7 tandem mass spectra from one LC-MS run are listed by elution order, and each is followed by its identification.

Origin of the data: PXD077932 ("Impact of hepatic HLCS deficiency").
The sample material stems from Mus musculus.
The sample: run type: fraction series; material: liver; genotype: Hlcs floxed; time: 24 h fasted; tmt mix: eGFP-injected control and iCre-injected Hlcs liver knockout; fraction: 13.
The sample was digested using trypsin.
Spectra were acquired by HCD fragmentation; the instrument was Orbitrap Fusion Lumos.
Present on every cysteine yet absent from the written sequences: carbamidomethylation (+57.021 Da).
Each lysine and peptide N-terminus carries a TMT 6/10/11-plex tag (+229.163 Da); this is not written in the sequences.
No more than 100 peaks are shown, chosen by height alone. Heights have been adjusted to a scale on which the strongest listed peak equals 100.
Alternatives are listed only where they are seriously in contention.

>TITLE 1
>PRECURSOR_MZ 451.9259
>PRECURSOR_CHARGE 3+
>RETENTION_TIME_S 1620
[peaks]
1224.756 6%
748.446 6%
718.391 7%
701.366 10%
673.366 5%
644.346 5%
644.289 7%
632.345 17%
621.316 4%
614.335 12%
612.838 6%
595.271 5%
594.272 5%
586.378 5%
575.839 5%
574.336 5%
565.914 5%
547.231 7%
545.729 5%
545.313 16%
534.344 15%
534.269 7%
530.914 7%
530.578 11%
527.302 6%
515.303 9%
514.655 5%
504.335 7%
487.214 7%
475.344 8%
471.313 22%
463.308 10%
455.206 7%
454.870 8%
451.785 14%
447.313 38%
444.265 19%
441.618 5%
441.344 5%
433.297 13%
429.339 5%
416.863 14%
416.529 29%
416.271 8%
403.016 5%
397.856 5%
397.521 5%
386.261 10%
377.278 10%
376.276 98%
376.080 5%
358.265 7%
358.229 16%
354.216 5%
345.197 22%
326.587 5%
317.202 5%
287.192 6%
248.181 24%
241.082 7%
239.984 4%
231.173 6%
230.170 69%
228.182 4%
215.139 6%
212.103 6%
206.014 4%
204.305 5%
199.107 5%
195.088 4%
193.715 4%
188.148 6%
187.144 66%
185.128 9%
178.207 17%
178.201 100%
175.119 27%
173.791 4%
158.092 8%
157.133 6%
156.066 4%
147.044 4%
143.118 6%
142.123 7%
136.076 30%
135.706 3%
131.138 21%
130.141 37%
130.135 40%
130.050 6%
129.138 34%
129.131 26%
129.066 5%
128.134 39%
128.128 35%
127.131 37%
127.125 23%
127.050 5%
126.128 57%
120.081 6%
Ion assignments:
  376.28 y1
  447.31 y2
  534.34 y3
  345.20 b1
  444.27 b2
  545.31 b3
  632.35 b4
  358.27 y1-H2O
  527.30 b3-H2O
  614.34 b4-H2O
  701.37 b5-H2O
  317.20 a1
  416.27 a2
  230.17 cleaved tag
  126.13 tag reporter
  127.13 tag reporter
  127.13 tag reporter
  128.13 tag reporter
  128.13 tag reporter
  129.13 tag reporter
  129.14 tag reporter
  130.14 tag reporter
  130.14 tag reporter
  131.14 tag reporter
  231.17 cleaved tag isotope
  377.28 y1 isotope
Candidate peptides:
1. DVTSSTSAK (99%)
PTMs: only the fixed ones; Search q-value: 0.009

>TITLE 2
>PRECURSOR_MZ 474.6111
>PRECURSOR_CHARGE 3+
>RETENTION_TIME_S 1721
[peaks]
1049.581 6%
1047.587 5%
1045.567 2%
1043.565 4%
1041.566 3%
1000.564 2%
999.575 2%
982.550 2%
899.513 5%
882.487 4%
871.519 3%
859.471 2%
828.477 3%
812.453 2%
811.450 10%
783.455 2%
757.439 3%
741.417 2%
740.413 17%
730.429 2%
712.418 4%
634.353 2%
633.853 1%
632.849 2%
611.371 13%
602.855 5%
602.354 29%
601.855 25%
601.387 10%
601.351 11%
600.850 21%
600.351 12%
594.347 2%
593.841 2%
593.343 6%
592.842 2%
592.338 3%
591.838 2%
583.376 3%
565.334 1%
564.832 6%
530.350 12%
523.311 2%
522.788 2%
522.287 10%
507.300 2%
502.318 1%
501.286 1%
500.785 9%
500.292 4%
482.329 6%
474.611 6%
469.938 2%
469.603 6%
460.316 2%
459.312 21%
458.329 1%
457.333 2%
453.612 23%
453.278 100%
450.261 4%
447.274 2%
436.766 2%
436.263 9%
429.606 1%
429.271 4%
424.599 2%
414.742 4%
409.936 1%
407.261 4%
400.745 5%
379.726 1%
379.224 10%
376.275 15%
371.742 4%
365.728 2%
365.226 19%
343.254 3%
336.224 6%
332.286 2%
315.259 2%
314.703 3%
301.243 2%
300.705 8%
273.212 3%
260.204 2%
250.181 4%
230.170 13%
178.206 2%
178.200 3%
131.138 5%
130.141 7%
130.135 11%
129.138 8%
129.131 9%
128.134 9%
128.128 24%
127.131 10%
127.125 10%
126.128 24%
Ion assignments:
  376.28 y1
  523.31 y2
  343.25 b1
  250.18 b2^2
  314.70 b3^2
  757.44 b4
  379.22 b4^2
  828.48 b5
  414.74 b5^2
  899.51 b6
  450.26 b6^2
  459.31 y2-CH4SO
  530.35 y3-CH4SO
  601.39 y4-CH4SO
  730.43 y5-CH4SO
  859.47 y6-CH4SO
  482.33 b2-NH3
  611.37 b3-NH3
  740.41 b4-NH3
  811.45 b5-NH3
  882.49 b6-NH3
  982.55 b7-CH4SO
  315.26 a1
  871.52 a6
  453.28 precursor-CH4SO^3
  474.61 precursor^3
  230.17 cleaved tag
  126.13 tag reporter
  127.13 tag reporter
  127.13 tag reporter
  128.13 tag reporter
  128.13 tag reporter
  129.13 tag reporter
  129.14 tag reporter
  130.14 tag reporter
  130.14 tag reporter
  131.14 tag reporter
  379.73 b4^2 isotope
  453.61 precursor-CH4SO^3 isotope
  460.32 y2-CH4SO isotope
  741.42 b4-NH3 isotope
  812.45 b5-NH3 isotope
Candidate peptides:
1. LREEAAM(ox)K (99%)
PTMs: oxidation on M7; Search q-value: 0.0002

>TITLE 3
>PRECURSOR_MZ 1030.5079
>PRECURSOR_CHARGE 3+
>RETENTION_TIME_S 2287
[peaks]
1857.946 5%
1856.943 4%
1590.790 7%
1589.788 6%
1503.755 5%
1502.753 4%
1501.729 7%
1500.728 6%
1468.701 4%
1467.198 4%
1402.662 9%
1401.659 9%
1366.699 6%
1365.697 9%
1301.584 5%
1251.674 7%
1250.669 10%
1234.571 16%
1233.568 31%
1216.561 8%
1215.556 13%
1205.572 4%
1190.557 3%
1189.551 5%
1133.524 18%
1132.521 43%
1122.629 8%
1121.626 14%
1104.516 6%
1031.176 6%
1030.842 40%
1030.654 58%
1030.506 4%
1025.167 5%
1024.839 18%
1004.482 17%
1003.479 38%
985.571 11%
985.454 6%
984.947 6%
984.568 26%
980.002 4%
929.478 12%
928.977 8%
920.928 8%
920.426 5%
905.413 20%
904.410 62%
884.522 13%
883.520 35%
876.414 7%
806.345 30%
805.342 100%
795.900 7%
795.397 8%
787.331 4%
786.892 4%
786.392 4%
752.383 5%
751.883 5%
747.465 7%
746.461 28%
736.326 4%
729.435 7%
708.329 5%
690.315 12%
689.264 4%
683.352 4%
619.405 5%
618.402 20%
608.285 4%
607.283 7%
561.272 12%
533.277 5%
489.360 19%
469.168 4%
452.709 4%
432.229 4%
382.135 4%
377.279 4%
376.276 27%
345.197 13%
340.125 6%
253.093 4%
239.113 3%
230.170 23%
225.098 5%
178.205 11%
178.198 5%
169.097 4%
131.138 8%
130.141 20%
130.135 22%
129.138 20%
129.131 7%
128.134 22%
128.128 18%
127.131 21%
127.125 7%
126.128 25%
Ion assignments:
  376.28 y1
  489.36 y2
  618.40 y3
  746.46 y4
  883.52 y5
  984.57 y6
  1121.63 y7
  1250.67 y8
  1365.70 y9
  683.35 y9^2
  1502.75 y10
  751.88 y10^2
  1589.79 y11
  795.40 y11^2
  1856.94 y14
  928.98 y14^2
  345.20 b1
  432.23 b2
  561.27 b3
  690.32 b4
  805.34 b5
  904.41 b6
  1003.48 b7
  1132.52 b8
  1233.57 b9
  1401.66 b11
  1500.73 b12
  920.43 b15^2
  984.95 b16^2
  729.44 y4-NH3
  786.39 y11-H2O^2
  786.89 y11-NH3^2
  787.33 b5-H2O
  1215.56 b9-H2O
  533.28 a3
  876.41 a6
  1205.57 a9
  1024.84 precursor-NH3^3
  1030.51 precursor^3
  169.10 int(PA)
  225.10 int(SH)
  239.11 int(HT)
  253.09 int(HD)
  340.13 int(SHD)
  382.14 int(HDE)
  469.17 int(SHDE)
  607.28 int(PAVSHD)
  230.17 cleaved tag
  126.13 tag reporter
  127.13 tag reporter
  127.13 tag reporter
  128.13 tag reporter
  128.13 tag reporter
  129.13 tag reporter
  129.14 tag reporter
  130.14 tag reporter
  130.14 tag reporter
  131.14 tag reporter
  377.28 y1 isotope
  608.29 int(PAVSHD) isotope
  619.41 y3 isotope
  747.47 y4 isotope
  752.38 y10^2 isotope
  795.90 y11^2 isotope
  806.35 b5 isotope
  884.52 y5 isotope
  905.41 b6 isotope
  920.93 b15^2 isotope
  929.48 y14^2 isotope
  985.45 b16^2 isotope
  985.57 y6 isotope
  1004.48 b7 isotope
  1025.17 precursor-NH3^3 isotope
  1122.63 y7 isotope
  1133.52 b8 isotope
  1216.56 b9-H2O isotope
  1234.57 b9 isotope
  1251.67 y8 isotope
  1366.70 y9 isotope
  1402.66 b11 isotope
  1501.73 b12 isotope
  1503.76 y10 isotope
  1590.79 y11 isotope
  1857.95 y14 isotope
Candidate peptides:
1. DSEEDVVETPAVSHDEHTHQEIK (99%)
PTMs: only the fixed ones; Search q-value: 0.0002

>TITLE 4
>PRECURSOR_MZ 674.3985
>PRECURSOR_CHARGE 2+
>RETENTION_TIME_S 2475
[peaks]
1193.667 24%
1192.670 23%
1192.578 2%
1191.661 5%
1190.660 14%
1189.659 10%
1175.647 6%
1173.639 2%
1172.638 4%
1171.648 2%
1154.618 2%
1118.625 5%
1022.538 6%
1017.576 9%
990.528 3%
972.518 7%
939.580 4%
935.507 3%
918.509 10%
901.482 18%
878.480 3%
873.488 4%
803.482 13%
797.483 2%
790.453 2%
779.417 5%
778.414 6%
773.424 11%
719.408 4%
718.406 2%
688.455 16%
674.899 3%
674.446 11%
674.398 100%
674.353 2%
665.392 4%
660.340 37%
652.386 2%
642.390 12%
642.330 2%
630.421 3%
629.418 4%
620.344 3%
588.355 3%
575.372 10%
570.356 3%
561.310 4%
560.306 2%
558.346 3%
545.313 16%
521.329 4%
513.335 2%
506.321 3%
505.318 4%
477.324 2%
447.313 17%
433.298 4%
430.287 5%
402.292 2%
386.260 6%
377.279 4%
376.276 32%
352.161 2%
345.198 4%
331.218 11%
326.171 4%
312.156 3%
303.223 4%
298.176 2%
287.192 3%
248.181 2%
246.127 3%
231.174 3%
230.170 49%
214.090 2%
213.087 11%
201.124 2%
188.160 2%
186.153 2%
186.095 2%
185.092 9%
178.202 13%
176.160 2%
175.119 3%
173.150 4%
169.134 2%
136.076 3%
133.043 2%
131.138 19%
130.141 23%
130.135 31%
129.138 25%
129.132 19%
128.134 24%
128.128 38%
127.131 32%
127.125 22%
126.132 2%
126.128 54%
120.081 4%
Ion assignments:
  376.28 y1
  447.31 y2
  575.37 y3
  688.46 y4
  803.48 y5
  918.51 y6
  1017.58 y7
  331.22 b1
  430.29 b2
  545.31 b3
  660.34 b4
  773.42 b5
  901.48 b6
  972.52 b7
  558.35 y3-NH3
  642.33 b4-H2O
  303.22 a1
  402.29 a2
  873.49 a6
  665.39 precursor-H2O^2
  674.40 precursor^2
  230.17 cleaved tag
  126.13 tag reporter
  126.13 tag reporter
  127.13 tag reporter
  127.13 tag reporter
  128.13 tag reporter
  128.13 tag reporter
  129.13 tag reporter
  129.14 tag reporter
  130.14 tag reporter
  130.14 tag reporter
  131.14 tag reporter
  231.17 cleaved tag isotope
  377.28 y1 isotope
  674.90 precursor^2 isotope
Candidate peptides:
1. TVDDLQAK (99%)
PTMs: only the fixed ones; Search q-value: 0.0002

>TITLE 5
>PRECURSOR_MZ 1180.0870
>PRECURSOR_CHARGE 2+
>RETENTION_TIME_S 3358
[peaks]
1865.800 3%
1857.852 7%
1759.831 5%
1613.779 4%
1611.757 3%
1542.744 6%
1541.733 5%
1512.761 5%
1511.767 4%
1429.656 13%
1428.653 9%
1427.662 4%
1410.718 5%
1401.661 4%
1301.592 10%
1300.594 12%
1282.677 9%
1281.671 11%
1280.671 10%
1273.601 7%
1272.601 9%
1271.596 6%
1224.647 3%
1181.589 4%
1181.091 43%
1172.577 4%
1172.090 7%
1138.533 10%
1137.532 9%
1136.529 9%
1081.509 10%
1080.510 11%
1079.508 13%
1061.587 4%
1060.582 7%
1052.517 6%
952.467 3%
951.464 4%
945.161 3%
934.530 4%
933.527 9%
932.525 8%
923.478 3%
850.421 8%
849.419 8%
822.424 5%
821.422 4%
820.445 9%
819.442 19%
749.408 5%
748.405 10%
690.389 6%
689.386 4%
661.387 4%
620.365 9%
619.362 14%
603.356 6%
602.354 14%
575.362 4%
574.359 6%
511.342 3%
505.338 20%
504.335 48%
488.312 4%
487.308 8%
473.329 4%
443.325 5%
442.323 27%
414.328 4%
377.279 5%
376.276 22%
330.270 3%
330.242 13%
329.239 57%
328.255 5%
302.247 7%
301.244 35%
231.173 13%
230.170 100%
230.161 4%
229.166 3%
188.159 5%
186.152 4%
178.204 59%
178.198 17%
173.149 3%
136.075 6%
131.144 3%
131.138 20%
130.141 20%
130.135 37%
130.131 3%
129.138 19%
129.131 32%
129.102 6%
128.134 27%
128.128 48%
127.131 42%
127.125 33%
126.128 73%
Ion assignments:
  376.28 y1
  504.34 y2
  619.36 y3
  748.41 y4
  819.44 y5
  932.53 y6
  1060.58 y7
  1280.67 y9
  329.24 b1
  442.32 b2
  602.35 b3
  689.39 b4
  849.42 b5
  1079.51 b7
  1136.53 b8
  1427.66 b10
  487.31 y2-NH3
  301.24 a1
  414.33 a2
  574.36 a3
  661.39 a4
  821.42 a5
  136.08 imm(Y)
  230.17 cleaved tag
  126.13 tag reporter
  127.13 tag reporter
  127.13 tag reporter
  128.13 tag reporter
  128.13 tag reporter
  129.13 tag reporter
  129.14 tag reporter
  130.13 tag reporter
  130.14 tag reporter
  130.14 tag reporter
  131.14 tag reporter
  131.14 tag reporter
  231.17 cleaved tag isotope
  302.25 a1 isotope
  330.24 b1 isotope
  377.28 y1 isotope
  443.33 b2 isotope
  488.31 y2-NH3 isotope
  505.34 y2 isotope
  575.36 a3 isotope
  603.36 b3 isotope
  620.37 y3 isotope
  749.41 y4 isotope
  820.45 y5 isotope
  822.42 a5 isotope
  850.42 b5 isotope
  1061.59 y7 isotope
  1080.51 b7 isotope
  1081.51 b7 2nd isotope
  1137.53 b8 isotope
  1138.53 b8 2nd isotope
  1281.67 y9 isotope
  1282.68 y9 2nd isotope
Candidate peptides:
1. VICSCTEGYQLAEDQK (99%)
PTMs: only the fixed ones; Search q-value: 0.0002

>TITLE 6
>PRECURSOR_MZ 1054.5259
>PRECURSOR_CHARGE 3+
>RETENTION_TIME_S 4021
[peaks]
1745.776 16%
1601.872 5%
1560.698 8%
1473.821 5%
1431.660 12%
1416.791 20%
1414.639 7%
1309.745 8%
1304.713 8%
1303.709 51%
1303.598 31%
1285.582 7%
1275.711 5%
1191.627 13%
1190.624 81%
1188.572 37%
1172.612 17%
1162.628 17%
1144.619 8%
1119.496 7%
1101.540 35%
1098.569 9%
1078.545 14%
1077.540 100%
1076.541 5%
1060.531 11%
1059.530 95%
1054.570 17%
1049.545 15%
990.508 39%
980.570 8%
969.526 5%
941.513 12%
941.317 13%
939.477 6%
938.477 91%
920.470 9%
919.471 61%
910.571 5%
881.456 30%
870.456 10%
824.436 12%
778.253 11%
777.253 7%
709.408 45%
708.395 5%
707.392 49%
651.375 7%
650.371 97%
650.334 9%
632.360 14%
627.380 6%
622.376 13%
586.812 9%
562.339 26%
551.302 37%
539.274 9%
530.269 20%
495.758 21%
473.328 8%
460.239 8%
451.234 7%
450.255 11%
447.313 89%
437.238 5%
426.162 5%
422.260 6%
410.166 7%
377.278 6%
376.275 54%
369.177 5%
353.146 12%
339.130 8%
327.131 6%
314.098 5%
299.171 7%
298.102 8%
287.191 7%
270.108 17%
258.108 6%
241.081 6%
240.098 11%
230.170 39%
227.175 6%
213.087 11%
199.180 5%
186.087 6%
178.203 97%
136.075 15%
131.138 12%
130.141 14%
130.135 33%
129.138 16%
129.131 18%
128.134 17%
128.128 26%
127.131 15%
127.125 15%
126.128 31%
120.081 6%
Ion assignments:
  376.28 y1
  447.31 y2
  562.34 y3
  709.41 y4
  824.44 y5
  881.46 y6
  938.48 y7
  1101.54 y8
  1188.57 y9
  1303.60 y10
  1431.66 y11
  1560.70 y12
  1745.78 y14
  287.19 b1
  450.26 b2
  551.30 b3
  650.37 b4
  707.39 b5
  919.47 b7
  990.51 b8
  1077.54 b9
  1190.62 b10
  1303.71 b11
  1416.79 b12
  1473.82 b13
  1601.87 b14
  1285.58 y10-H2O
  1414.64 y11-NH3
  632.36 b4-H2O
  1059.53 b9-H2O
  1172.61 b10-H2O
  422.26 a2
  622.38 a4
  1049.55 a9
  1162.63 a10
  1275.71 a11
  186.09 int(GQ)
  199.18 int(II-CO)
  213.09 int(PD)
  227.18 int(II)
  240.10 int(QE-H2O)
  258.11 int(QE)
  270.11 int(GPD)
  299.17 int(LGQ)
  369.18 int(VGPD)
  120.08 imm(F)
  136.08 imm(Y)
  230.17 cleaved tag
  126.13 tag reporter
  127.13 tag reporter
  127.13 tag reporter
  128.13 tag reporter
  128.13 tag reporter
  129.13 tag reporter
  129.14 tag reporter
  130.14 tag reporter
  130.14 tag reporter
  131.14 tag reporter
  377.28 y1 isotope
  651.38 b4 isotope
  708.40 b5 isotope
  920.47 b7 isotope
  939.48 y7 isotope
  1060.53 b9-H2O isotope
  1078.55 b9 isotope
  1191.63 b10 isotope
  1304.71 b11 isotope
Candidate peptides:
1. GYTVGPDASIILGQEQDSYGGDFDAK (99%)
PTMs: only the fixed ones; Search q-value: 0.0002

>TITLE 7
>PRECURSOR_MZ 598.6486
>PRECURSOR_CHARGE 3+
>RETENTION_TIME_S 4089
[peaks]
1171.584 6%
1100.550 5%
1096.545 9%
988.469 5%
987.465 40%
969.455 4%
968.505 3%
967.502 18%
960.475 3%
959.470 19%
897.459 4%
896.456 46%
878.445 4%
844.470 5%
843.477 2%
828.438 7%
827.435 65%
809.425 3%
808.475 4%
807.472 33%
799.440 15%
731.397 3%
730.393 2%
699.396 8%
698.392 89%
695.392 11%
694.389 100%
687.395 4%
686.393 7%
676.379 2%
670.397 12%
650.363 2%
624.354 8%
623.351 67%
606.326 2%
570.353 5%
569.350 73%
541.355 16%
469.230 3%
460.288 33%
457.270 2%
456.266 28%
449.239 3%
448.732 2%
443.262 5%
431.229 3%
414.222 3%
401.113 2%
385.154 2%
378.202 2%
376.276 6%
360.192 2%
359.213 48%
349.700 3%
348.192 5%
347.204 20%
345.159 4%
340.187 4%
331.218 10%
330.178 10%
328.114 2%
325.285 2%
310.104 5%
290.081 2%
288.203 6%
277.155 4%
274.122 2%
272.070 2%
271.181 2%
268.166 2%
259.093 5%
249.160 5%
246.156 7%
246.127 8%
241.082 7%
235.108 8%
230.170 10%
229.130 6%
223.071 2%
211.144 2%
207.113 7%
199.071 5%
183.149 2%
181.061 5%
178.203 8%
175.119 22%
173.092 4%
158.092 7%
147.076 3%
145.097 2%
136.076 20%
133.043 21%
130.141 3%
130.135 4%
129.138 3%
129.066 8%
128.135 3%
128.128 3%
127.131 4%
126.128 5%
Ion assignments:
  175.12 y1
  246.16 y2
  347.20 y3
  460.29 y4
  623.35 y5
  694.39 y6
  807.47 y7
  967.50 y8
  1096.55 y9
  359.21 b1
  456.27 b2
  569.35 b3
  698.39 b4
  827.44 b5
  987.47 b6
  1100.55 b7
  1171.58 b8
  158.09 y1-NH3
  229.13 y2-NH3
  330.18 y3-NH3
  443.26 y4-NH3
  606.33 y5-NH3
  676.38 y6-H2O
  809.43 b5-H2O
  969.46 b6-H2O
  331.22 a1
  541.36 a3
  670.40 a4
  799.44 a5
  959.47 a6
  145.10 int(TA-CO)
  173.09 int(TA)
  183.15 int(PL-CO)
  207.11 int(AY-CO)
  211.14 int(PL)
  235.11 int(AY)
  241.08 int(EE-H2O)
  246.13 int(CL-CO)
  249.16 int(YL-CO)
  259.09 int(EE)
  272.07 int(EC-H2O)
  274.12 int(CL)
  277.16 int(YL)
  290.08 int(EC)
  340.19 int(PLE)
  345.16 int(CLA)
  348.19 int(LAY)
  360.19 int(YLT-H2O)
  378.20 int(YLT)
  449.24 int(AYLT)
  469.23 int(PLEE)
  133.04 imm(C(cam))
  136.08 imm(Y)
  230.17 cleaved tag
  126.13 tag reporter
  127.13 tag reporter
  128.13 tag reporter
  128.14 tag reporter
  129.14 tag reporter
  130.14 tag reporter
  130.14 tag reporter
  457.27 b2 isotope
  570.35 b3 isotope
  624.35 y5 isotope
  695.39 y6 isotope
  699.40 b4 isotope
  808.48 y7 isotope
  828.44 b5 isotope
  960.48 a6 isotope
  968.51 y8 isotope
  988.47 b6 isotope
Candidate peptides:
1. EPLEECLAYLTAR (99%)
PTMs: only the fixed ones; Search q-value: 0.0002